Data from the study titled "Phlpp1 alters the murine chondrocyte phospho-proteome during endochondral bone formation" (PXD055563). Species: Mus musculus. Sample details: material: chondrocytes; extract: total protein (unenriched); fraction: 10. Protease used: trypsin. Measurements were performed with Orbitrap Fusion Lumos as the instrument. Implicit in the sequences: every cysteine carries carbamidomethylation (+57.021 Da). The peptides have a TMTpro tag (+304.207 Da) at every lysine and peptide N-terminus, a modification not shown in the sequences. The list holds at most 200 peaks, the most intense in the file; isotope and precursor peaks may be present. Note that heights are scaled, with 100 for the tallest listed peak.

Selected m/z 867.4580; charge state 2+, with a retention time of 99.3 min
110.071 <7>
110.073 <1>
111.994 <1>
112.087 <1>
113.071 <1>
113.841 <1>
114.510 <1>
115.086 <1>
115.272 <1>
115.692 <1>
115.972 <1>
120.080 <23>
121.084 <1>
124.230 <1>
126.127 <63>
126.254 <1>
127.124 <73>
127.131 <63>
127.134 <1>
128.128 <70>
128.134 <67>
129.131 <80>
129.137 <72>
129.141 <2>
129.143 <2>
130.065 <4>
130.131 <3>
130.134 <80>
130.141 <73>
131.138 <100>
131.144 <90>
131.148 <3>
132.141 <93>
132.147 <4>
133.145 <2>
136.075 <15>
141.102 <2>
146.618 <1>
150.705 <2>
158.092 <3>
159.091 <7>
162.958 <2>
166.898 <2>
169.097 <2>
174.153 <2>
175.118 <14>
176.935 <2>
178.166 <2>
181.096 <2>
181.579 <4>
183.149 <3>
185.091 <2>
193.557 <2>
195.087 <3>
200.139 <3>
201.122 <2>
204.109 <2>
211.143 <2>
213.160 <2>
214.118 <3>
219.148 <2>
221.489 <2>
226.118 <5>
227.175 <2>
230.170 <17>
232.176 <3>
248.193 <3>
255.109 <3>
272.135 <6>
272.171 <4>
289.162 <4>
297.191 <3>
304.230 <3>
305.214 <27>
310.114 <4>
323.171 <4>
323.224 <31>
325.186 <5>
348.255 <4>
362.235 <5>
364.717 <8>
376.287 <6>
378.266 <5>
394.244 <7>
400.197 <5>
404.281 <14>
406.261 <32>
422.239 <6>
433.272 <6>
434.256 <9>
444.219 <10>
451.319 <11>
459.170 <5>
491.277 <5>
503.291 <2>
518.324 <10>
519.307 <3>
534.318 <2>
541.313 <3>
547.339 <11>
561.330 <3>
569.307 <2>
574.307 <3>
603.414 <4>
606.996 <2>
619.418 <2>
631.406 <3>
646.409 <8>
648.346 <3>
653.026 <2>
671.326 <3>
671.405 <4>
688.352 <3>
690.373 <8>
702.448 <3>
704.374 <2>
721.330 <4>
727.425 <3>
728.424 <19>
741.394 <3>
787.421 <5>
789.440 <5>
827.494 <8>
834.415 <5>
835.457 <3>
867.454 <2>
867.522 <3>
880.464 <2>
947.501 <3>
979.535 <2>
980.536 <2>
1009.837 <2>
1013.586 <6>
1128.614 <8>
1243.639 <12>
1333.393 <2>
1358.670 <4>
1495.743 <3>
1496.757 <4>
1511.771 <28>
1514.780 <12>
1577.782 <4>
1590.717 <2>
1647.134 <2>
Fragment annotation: 175.118 (y1 +R) | 289.162 (y2 +N) | 574.307 (y4 +WV) | 688.352 (y5 +N) | 787.421 (y6 +V) | 1013.586 (y8 +II) | 1128.614 (y9 +D) | 1243.639 (y10 +D) | 1358.670 (y11 +N[+0.9840]) | 491.277 (b2 +AN[+0.9840]) | 721.330 (b4 +DD) | 834.415 (b5 +I) | 947.501 (b6 +I) | 158.092 (y1-NH3) | 272.135 (y2-NH3) | 671.326 (y5-NH3) | 348.255 (a1) | 867.454 (parent++) | 112.087 (immonium R-NH3) | 159.091 (immonium W) | 305.214 (cleaved tag) | 126.127 (reporter) | 127.124 (reporter) | 127.131 (reporter) | 127.134 (reporter) | 128.128 (reporter) | 128.134 (reporter) | 129.131 (reporter) | 129.137 (reporter) | 129.141 (reporter) | 129.143 (reporter) | 130.131 (reporter) | 130.134 (reporter) | 130.141 (reporter) | 131.138 (reporter) | 131.144 (reporter) | 131.148 (reporter) | 132.141 (reporter) | 132.147 (reporter) | 133.145 (reporter)
Best candidate: AN[+0.9840]DDIIVNWVNR [confident, 99%]
Modifications: deamidation on N2
Molecular formula: C70[13C]7H121N19[15N]2O24
Calculated mass: 1732.9069 Da
Intensity explained: 67%
Cleavages seen: 10 of 11
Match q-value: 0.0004
Species: Mus musculus
Stretches of unproven order: W9-V10